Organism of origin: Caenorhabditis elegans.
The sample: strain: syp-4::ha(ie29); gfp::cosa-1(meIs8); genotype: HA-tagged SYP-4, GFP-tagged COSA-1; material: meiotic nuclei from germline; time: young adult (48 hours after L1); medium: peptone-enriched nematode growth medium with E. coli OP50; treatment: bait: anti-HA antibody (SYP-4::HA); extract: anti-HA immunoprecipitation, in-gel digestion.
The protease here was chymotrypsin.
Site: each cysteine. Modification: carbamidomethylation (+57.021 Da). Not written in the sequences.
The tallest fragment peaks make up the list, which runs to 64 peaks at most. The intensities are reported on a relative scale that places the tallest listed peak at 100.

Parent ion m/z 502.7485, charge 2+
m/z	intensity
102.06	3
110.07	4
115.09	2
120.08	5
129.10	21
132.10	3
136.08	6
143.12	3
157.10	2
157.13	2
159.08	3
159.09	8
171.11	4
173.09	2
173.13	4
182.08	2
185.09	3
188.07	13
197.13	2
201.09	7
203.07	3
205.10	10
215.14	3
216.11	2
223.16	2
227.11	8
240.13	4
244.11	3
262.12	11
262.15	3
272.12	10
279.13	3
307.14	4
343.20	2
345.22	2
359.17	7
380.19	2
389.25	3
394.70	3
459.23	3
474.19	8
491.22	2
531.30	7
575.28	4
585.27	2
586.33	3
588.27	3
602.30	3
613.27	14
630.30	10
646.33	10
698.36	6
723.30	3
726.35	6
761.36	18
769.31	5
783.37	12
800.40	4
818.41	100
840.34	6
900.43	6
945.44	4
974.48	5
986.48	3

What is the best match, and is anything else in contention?
SRDDRLGW, 0.99

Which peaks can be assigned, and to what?
159.09 imm(W)
205.10 y1
227.11 b2-NH3
244.11 y2-H2O
262.12 y2
307.14 b5-NH3²⁺
359.17 b3
459.23 y7²⁺
474.19 b4
531.30 y4
602.30 a5
613.27 b5-NH3
630.30 b5
646.33 y5
726.35 b6-NH3
761.36 y6
783.37 b7-NH3
800.40 b7
900.43 y7-NH3